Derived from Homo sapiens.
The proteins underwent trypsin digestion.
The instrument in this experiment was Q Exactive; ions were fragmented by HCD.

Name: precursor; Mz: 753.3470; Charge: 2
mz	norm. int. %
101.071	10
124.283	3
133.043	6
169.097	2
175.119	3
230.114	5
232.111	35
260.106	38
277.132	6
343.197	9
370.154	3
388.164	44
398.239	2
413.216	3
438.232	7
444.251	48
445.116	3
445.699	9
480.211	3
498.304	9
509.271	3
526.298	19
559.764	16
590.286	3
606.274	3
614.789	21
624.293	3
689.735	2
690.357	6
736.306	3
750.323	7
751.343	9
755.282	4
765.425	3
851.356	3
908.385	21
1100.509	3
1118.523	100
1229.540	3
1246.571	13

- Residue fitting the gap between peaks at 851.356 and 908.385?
  The peaks are 57.029 apart, matching glycine (G) with residue mass 57.021.

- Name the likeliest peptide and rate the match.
  C[+57.0215]VQPLGTC[+57.0215]SSGSPR (confidence 0.99)

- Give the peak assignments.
  imm(Q) = 101.071, a1 = 133.043, y1 = 175.119, a2 = 232.111, b2 = 260.106, b3-H2O = 370.154, b3 = 388.164, y11++ = 559.764, y6 = 590.286, y12-H2O++ = 614.789, y7 = 750.323, y8 = 851.356, y9 = 908.385, y11-H2O = 1100.509, y11 = 1118.523, y12 = 1246.571